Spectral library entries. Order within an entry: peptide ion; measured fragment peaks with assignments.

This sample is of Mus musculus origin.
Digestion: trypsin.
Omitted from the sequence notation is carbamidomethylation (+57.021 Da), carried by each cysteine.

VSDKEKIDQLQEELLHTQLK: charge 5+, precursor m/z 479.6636
1) 101.071 = 52 [imm Q]
2) 102.055 = 39 [imm E]
3) 104.053 = 24
4) 110.071 = 44 [imm H]
5) 129.102 = 97 [y1-18]
6) 130.086 = 28 [y1-17]
7) 147.113 = 61 [y1]
8) 159.113 = 38 [a2]
9) 187.108 = 44 [b2]
10) 241.082 = 32 [internal EE-18]
11) 259.091 = 23 [internal EE]
12) 260.197 = 34 [y2]
13) 313.683 = 28 [y5^2]
14) 370.226 = 32 [y6^2]
15) 426.768 = 25 [y7^2]
16) 466.756 = 24
17) 482.284 = 21 [y8-18^2]
18) 489.303 = 60 [y4]
19) 494.296 = 27
20) 501.301 = 25
21) 506.768 = 33
22) 513.759 = 29 [b9-17^2]
23) 522.271 = 21 [b9^2]
24) 546.806 = 52 [y9-18^2]
25) 555.323 = 31
26) 555.812 = 35 [y9^2]
27) 556.311 = 44 [y9^2+i]
28) 578.814 = 23 [b10^2]
29) 587.325 = 22
30) 593.367 = 47
31) 602.324 = 29
32) 610.835 = 22 [y10-18^2]
33) 611.327 = 90 [y10-17^2]
34) 626.360 = 100 [y5]
35) 739.445 = 45 [y6]
36) 747.370 = 45
37) 807.460 = 29
38) 927.435 = 42
39) 944.461 = 29
40) 1057.546 = 22
Posterior probability: 99%

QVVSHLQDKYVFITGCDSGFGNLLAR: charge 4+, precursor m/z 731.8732
1) 103.054 = 5
2) 120.081 = 92 [imm F]
3) 133.043 = 15 [imm C(cam)]
4) 136.076 = 13 [imm Y]
5) 175.119 = 18 [y1]
6) 177.102 = 10 [internal GF-28]
7) 183.112 = 10
8) 200.139 = 19 [a2]
9) 205.096 = 5 [internal GF]
10) 218.059 = 5 [internal GC]
11) 228.134 = 10 [b2]
12) 233.165 = 6
13) 242.076 = 7
14) 246.156 = 22 [y2]
15) 276.064 = 6 [internal CD]
16) 333.085 = 5 [internal GCD]
17) 359.239 = 28 [y3]
18) 395.731 = 5 [y7^2]
19) 434.134 = 8 [internal TGCD]
20) 472.323 = 16 [y4]
21) 576.805 = 6
22) 586.368 = 17 [y5]
23) 626.365 = 9 [y6-17]
24) 640.835 = 8 [b11-17^2]
25) 643.388 = 100 [y6]
26) 664.370 = 5 [b6]
27) 700.373 = 6
28) 713.876 = 8 [b12-18^2]
29) 714.374 = 10 [b12-17^2]
30) 756.915 = 8
31) 770.412 = 5 [b13-18^2]
32) 770.920 = 8 [b13-18^2+i]
33) 775.409 = 9 [b7-17]
34) 790.456 = 35 [y7]
35) 847.477 = 47 [y8]
36) 890.439 = 7 [b8-17]
37) 907.469 = 7 [b8]
38) 934.509 = 29 [y9]
39) 1049.538 = 19 [y10]
40) 1266.588 = 6 [y12]
Posterior probability: 99%